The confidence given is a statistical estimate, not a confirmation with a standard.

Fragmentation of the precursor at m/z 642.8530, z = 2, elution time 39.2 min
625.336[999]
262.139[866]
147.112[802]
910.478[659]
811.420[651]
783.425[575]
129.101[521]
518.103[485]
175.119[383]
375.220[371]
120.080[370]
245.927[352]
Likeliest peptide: SFK[Dimethyl]YAWVLDK [fairly confident]
Theoretical neutral mass: 1283.6914 Da
Precursor error: +0.0 ppm
Intensity explained: 74%
Residues the ladder does not order: S1-A5
Ions assigned:
* 147.11 = y1 +K
* 262.14 = y2 +D
* 375.22 = y3 +L
* 625.34 = b5
* 811.42 = b6 +W
* 910.48 = b7 +V
* 129.10 = y1-H2O
* 120.08 = F immonium

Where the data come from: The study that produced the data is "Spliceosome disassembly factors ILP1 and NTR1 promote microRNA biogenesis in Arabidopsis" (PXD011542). The sample material stems from Arabidopsis thaliana. Conditions of this sample: material: flowers; genotype: ILP1-GFP transgenic; treatment: pull-down with ILP1-GFP bait; extract: GFP-Trap immunoprecipitate. Cleaved with trypsin. Fragmentation by HCD; spectra measured on LTQ Orbitrap Elite.